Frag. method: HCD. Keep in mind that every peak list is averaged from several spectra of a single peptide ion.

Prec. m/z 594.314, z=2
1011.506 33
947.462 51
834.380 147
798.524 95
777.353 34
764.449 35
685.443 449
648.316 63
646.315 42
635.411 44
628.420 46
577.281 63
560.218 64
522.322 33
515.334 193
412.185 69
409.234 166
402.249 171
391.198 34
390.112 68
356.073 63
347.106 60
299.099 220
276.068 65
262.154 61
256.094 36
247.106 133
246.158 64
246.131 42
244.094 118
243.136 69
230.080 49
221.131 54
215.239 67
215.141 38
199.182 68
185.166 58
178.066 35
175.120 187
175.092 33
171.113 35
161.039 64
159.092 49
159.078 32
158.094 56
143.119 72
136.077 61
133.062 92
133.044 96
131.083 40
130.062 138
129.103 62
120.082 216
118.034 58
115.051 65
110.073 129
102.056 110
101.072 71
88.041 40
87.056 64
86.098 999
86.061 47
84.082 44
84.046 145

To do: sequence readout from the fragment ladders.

The precursor sits at m/z 594.314 with charge 2+, so the neutral mass is 1186.613 Da.

y ions: C-terminus first, starting mass water plus a proton (19.018):
y1 175.120: +156.102 = R
y2 246.158: +71.038 = A
y? 402.249: +156.091 = a gap that may be R, or G + V (this step gives no order)
y? 515.334: +113.085 = L/I
y? 628.420: +113.086 = L/I
y? 685.443: +57.023 = G
y? 798.524: +113.081 = L/I
Step from the final y ion to the whole peptide (MH+): 389.10 = a stretch of undetermined residues

b series, reading in from the N-terminus, initial value a proton (1.007):
b? 115.051: +114.044 = possibly N, or G + G
b? 230.080: +115.029 = D
b? 390.112: +160.032 = a gap that may be C + G (this step gives no order)
b? 560.218: +170.106 = a gap that may be A + V, or G + L/I (this step gives no order)

The steps fix <gap 114.044>D<gap 160.032>LGLL<gap 156.091>AR, where a mass stands for residues that they leave open. Any L could be I.

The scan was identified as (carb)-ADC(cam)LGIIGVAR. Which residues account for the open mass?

(carb)-A accounts for the 114.044 gap (calc. 114.043).
C(cam) accounts for the 160.032 gap (calc. 160.031).
GV accounts for the 156.091 gap (calc. 156.090).
The whole peptide comes to 1186.613 Da, against 1186.613 measured.

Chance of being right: 99%
Peak identities: 86.10: imm(L/I) | 87.06: a1 | 88.04: imm(D) | 115.05: b1 | 133.04: imm(C(cam)) | 143.12: internal-LG-CO | 158.09: y1-NH3 | 171.11: internal-LG | 175.12: y1 | 230.08: b2 | 246.16: y2 | 276.07: internal-DC(cam) | 390.11: b3 | 402.25: y4 | 515.33: y5 | 560.22: b5 | 628.42: y6 | 685.44: y7 | 798.52: y8